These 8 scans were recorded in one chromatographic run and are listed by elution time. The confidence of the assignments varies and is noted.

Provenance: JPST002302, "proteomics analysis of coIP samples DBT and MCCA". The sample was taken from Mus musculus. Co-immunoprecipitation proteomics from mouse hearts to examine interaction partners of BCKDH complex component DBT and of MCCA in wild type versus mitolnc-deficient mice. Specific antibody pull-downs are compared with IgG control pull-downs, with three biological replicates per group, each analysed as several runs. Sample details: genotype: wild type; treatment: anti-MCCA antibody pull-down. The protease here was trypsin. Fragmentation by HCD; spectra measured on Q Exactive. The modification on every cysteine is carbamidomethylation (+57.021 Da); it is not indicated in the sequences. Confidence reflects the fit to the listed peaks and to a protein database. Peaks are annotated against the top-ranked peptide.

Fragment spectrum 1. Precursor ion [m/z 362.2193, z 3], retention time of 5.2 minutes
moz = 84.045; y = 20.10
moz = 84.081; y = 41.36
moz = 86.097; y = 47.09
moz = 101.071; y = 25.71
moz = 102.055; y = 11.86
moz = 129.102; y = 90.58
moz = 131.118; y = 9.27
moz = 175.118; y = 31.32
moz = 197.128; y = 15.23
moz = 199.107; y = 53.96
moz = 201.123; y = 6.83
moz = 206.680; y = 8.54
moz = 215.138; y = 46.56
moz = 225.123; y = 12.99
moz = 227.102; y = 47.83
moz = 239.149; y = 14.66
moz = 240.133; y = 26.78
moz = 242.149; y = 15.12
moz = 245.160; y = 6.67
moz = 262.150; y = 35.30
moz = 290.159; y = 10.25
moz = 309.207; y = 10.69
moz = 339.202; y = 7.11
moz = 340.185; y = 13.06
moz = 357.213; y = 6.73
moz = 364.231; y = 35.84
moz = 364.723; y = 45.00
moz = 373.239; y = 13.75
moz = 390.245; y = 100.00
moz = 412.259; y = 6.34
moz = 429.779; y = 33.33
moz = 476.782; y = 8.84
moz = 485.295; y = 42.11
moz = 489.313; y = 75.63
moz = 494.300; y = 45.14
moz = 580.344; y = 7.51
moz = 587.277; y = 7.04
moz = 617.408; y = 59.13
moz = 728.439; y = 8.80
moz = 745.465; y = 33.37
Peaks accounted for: 390.245 y3, 86.097 imm. L/I, 84.081 imm. K-NH3, 262.150 y2, 175.118 y1, 101.071 imm. Q, 84.045 imm. Q-NH3, 242.149 b2, 225.123 b2-NH3, 580.344 b5-H2O, 339.202 b6-H2O^2, 357.213 internal KN[+0.9840]L
Potential peptides: {"IQKN[+0.9840]LPKSR": "80%"}

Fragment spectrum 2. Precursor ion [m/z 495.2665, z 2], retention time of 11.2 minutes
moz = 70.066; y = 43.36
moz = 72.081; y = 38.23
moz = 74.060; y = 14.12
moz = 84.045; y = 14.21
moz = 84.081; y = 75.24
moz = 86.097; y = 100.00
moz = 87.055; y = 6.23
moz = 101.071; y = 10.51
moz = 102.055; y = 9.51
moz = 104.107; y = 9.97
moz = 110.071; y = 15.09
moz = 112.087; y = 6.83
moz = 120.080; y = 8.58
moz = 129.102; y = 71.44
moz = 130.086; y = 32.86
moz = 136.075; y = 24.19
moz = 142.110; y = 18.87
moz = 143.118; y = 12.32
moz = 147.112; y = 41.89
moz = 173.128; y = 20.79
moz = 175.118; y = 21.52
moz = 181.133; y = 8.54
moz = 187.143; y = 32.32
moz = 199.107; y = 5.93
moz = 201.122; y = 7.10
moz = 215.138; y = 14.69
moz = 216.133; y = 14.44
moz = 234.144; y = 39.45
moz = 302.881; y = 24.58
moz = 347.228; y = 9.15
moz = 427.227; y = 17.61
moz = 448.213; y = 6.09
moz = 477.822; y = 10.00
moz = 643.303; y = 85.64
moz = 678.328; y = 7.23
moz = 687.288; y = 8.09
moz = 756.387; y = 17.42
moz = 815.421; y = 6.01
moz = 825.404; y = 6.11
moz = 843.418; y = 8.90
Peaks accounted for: 86.097 imm. L/I, 643.303 b5, 84.081 imm. K-NH3, 129.102 y1-H2O, 147.112 y1, 234.144 y2, 130.086 y1-NH3, 173.128 internal LS-CO, 427.227 b3, 756.387 b6, 216.133 y2-H2O, 74.060 imm. T, 347.228 y3, 843.418 b7, 678.328 y6, 201.122 internal LS, 112.087 imm. R-NH3, 825.404 b7-H2O, 815.421 a7
Potential peptides: {"[+42.0106]-RIDTDLSK": "85%"}
Share of listed intensity explained: 63%
Cleavages seen: 5 of 7

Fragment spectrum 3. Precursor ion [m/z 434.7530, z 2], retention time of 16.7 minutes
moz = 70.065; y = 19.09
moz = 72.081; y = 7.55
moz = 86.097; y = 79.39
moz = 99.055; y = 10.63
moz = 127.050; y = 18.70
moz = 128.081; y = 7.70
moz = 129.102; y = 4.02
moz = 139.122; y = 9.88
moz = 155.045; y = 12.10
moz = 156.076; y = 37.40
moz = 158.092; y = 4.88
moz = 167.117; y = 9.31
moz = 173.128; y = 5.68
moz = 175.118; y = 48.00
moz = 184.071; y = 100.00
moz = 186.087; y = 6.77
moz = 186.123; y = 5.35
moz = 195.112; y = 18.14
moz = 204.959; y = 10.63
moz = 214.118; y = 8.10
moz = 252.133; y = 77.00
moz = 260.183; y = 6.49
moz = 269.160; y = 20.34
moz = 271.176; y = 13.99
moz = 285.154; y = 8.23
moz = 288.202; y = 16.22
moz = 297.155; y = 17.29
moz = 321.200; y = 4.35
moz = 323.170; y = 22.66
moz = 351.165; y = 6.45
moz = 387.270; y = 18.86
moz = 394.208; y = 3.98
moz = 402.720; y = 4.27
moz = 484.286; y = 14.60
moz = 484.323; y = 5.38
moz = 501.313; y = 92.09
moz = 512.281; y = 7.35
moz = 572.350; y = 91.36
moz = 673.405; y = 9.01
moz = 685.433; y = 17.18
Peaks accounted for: no ion series assigned
Potential peptides: none found

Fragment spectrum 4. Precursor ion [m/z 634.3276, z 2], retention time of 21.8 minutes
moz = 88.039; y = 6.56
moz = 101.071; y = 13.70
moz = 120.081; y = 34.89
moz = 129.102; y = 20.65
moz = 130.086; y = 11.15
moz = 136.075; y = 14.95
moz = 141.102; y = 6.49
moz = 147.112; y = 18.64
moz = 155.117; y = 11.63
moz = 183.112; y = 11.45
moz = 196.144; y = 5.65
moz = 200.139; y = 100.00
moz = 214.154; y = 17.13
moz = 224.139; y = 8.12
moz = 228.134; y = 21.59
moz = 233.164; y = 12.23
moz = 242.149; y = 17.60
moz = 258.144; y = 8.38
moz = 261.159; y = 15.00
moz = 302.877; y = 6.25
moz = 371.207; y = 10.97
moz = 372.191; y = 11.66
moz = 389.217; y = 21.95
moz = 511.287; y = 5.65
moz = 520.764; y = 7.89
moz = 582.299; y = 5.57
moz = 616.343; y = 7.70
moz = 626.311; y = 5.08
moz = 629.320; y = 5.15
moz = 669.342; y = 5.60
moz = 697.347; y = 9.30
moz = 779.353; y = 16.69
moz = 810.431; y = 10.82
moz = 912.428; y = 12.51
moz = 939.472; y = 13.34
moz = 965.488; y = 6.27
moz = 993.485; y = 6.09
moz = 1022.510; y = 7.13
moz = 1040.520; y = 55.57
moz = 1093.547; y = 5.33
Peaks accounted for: 200.139 a2, 1040.520 y9, 228.134 b2, 129.102 y1-H2O, 147.112 y1, 779.353 b7, 101.071 imm. Q, 939.472 y8, 130.086 y1-NH3, 810.431 y7, 697.347 y6, 258.144 y2-NH3, 520.764 y9^2, 1022.510 y9-H2O, 965.488 a9, 993.485 b9, 626.311 y5
Potential peptides: {"NITEIADLTQK plus a sodium ion in place of a proton (+21.982 Da), site not determined": "90%"}

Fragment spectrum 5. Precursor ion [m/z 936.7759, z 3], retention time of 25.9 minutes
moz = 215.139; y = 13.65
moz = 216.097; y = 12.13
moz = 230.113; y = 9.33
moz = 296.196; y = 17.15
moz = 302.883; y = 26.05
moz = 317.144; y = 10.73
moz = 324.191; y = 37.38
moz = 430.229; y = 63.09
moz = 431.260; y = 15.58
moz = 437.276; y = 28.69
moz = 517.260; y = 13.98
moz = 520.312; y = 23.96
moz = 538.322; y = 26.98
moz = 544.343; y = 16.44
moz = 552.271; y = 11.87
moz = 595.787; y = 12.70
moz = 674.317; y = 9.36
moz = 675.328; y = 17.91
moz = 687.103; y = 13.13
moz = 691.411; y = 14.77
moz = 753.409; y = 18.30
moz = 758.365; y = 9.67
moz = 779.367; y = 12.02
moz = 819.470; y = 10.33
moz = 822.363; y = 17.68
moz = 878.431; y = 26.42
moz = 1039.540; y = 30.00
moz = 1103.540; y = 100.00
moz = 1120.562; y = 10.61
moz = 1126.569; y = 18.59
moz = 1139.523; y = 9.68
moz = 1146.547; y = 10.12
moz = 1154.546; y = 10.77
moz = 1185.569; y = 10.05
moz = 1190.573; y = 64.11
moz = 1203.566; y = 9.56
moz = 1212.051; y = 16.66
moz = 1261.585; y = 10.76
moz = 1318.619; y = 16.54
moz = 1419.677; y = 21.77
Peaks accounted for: 1103.540 y9, 1190.573 y10, 595.787 y10^2, 216.097 b2, 552.271 y9^2, 1261.585 y22^2, 1203.566 b22^2
Potential peptides: {"NTATVSW[+31.9898]KRPTDDGGSEITGYHVER": "25%"}

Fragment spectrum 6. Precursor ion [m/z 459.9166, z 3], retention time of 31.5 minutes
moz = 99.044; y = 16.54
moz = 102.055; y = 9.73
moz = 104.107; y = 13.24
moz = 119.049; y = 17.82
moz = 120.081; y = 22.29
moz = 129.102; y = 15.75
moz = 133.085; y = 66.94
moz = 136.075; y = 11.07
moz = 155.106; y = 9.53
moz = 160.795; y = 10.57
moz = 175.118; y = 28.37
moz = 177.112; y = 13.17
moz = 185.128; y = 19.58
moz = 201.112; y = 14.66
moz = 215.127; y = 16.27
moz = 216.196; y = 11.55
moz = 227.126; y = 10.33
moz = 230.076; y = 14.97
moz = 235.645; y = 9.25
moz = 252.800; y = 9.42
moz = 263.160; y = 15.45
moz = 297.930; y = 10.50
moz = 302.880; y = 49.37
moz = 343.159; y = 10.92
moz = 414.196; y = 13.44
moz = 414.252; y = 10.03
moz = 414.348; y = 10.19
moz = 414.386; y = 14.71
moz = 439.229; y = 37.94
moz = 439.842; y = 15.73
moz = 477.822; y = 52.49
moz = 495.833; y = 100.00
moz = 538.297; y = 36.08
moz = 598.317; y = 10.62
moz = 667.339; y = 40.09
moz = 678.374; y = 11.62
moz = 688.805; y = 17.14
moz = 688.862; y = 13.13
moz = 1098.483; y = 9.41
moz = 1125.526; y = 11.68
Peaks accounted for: 667.339 y5, 439.229 y3, 538.297 y4, 175.118 y1, 230.076 b2, 414.196 b4, 136.075 imm. Y, 343.159 b3, 598.317 b6, 102.055 imm. E
Potential peptides: {"NN[+0.9840]IALALEVTYR": "50%", "N[+0.9840]NIALALEVTYR": "50%"}

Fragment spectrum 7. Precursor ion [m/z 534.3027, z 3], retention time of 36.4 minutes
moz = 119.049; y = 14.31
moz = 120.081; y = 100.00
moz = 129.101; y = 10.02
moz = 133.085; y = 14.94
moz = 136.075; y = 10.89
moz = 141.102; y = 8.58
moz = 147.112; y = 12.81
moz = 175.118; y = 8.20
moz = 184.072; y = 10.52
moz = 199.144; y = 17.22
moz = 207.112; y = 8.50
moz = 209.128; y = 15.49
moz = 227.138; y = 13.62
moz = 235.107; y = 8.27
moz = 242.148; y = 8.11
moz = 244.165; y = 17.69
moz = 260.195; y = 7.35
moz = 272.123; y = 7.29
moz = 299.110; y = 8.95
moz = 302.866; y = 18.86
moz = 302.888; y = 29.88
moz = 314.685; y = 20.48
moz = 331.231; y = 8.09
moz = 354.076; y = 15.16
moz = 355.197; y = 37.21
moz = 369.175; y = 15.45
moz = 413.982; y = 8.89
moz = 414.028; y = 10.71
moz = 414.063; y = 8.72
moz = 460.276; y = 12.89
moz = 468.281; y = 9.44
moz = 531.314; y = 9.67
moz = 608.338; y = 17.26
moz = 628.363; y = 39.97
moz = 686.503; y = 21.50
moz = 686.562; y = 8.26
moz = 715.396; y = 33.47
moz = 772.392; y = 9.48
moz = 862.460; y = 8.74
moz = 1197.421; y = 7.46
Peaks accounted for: 120.081 imm. F, 628.363 y6, 355.197 b3, 715.396 y7, 314.685 y6^2, 608.338 b6-H2O, 199.144 a2, 209.128 b2-H2O, 369.175 internal PAEA, 227.138 b2, 460.276 y4, 147.112 y1, 129.101 y1-H2O, 531.314 y5, 468.281 b4, 862.460 y8, 207.112 internal FS-CO, 235.107 internal FS, 242.148 internal LQ, 331.231 y3, 260.195 y2, 272.123 internal AEA
Potential peptides: {"[+42.0106]-ALQLGTLFSPAEALK": "90%"}
Share of listed intensity explained: 64%
Cleavages seen: 11 of 14

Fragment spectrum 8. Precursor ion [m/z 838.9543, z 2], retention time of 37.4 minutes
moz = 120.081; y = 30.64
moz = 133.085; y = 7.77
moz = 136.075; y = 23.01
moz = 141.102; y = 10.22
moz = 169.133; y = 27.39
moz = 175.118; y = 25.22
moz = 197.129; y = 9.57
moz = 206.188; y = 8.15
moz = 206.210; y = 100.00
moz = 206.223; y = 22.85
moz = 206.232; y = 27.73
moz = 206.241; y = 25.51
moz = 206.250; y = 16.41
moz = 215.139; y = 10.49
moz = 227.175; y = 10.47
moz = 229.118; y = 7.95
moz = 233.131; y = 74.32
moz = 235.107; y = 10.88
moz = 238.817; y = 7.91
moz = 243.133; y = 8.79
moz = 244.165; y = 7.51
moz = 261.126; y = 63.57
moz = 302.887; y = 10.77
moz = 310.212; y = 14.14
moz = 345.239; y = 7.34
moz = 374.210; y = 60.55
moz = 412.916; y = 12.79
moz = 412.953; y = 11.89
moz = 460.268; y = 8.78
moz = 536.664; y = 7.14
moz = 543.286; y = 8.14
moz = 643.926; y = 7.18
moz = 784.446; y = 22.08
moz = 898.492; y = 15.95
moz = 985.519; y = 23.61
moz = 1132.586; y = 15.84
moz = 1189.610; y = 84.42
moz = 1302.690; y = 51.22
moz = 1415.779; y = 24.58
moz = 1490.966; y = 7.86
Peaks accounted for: 1189.610 y10, 233.131 a2, 261.126 b2, 374.210 b3, 1302.690 y11, 120.081 imm. F, 175.118 y1, 1415.779 y12, 985.519 y8, 784.446 y6, 898.492 y7, 1132.586 y9, 310.212 b3-CH4SO, 235.107 internal FS, 227.175 internal II, 197.129 b2-CH4SO, 460.268 y3
Potential peptides: {"M[+15.9949]IILGFSNPINWVR at M+1": "99%"}
Share of listed intensity explained: 59%
Cleavages seen: 9 of 13